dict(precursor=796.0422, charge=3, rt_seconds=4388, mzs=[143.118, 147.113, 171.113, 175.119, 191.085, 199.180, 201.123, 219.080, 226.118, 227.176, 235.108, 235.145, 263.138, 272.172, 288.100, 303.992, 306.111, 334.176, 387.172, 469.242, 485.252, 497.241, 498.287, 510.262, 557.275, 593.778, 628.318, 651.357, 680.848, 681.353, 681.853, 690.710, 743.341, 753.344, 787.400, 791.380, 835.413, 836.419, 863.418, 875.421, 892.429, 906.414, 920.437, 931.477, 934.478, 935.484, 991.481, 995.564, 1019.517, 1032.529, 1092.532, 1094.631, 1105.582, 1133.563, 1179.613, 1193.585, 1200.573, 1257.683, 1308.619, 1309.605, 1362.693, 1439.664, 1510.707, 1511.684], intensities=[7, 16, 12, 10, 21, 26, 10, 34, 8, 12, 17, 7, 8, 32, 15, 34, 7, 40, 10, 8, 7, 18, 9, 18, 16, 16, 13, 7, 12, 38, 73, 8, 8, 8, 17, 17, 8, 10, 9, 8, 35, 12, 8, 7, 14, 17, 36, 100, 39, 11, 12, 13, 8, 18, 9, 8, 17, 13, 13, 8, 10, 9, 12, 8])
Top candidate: M(+15.99)ASVGLSDVAMDTTVTYATSHGR (99%)
Modified residues: oxidation on M1; Molecular formula: C98H160N28O37S2; Precursor error: +4.5 ppm; Matched intensity: 26%; Bond coverage: 14 of 22; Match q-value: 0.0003; Protein: Basement membrane-specific heparan sulfate proteoglycan core protein (HSPG2, A0AAA9TDR0); Residues: 703-725; Organism: Bos taurus; Observed mass: 2385.105 Da; Order not fixed by the main ion series: M1-A2, V4-L6, S7-V9, T19-G22
Peak assignments:
* 175.119 = y1
* 191.085 = a2
* 219.080 = b2
* 288.100 = b3-H2O
* 306.111 = b3
* 387.172 = b4-H2O
* 557.275 = y5
* 628.318 = y6
* 791.380 = y7
* 892.429 = y8
* 906.414 = y17++
* 991.481 = y9
* 1092.532 = y10
* 1193.585 = y11
* 1308.619 = y12
* 1439.664 = y13
* 1510.707 = y14

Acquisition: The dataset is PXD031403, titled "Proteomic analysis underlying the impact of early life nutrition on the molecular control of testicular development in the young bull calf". Taxon: Bos taurus. Sample conditions: material: testes parenchyma. The peptides come from proteins digested with trypsin. Mass spectrometer Q Exactive, fragmentation HCD.